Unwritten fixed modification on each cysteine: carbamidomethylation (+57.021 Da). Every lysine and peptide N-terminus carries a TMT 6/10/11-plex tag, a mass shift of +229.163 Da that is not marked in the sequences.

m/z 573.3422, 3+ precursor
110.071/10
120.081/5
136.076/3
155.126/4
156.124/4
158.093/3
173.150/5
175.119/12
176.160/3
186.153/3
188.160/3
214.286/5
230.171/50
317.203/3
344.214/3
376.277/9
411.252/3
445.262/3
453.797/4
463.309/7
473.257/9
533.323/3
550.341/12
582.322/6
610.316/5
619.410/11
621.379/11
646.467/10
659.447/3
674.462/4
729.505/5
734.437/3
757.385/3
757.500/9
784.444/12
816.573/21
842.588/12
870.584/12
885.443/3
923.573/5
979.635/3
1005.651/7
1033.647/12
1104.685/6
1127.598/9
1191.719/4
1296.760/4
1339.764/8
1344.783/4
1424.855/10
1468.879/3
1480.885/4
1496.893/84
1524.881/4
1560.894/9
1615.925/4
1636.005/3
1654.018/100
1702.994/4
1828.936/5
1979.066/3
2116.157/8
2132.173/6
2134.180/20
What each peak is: {"tag ion": 230.171, "b5-CH4SO": 1033.647, "y5": 784.444, "y3": 550.341, "b4-CH4SO": 870.584, "y4": 621.379, "a2": 646.467, "b3-CH4SO": 757.500, "y1": 376.277, "y2": 463.309, "b6-CH4SO": 1104.685, "b2": 674.462, "b7-CH4SO": 1191.719, "Imm-Y": 136.076, "b3^2": 411.252, "b1": 317.203}
Putative peptide: SKM[Oxidation]IYASSK, 0.90
Calculated monoisotopic mass: 1717.0053 Da; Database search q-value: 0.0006; Precursor neutral mass: 1717.005 Da

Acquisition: The analysed material came from Homo sapiens. Recorded for this sample: strain: iPSC line with NKX2-1 GFP and SFTPC tdTomato reporters; material: iPSC-derived alveolar epithelial type 2 cells; genotype: doxycycline-inducible KRAS G12D in AAVS1; extract: whole proteome; tmt mix: doxycycline vs vehicle. The digest was prepared with trypsin. Data acquired on Q Exactive HF-X. Multiply charged fragments may be listed at their singly charged m/z, since the data were charge-deconvoluted.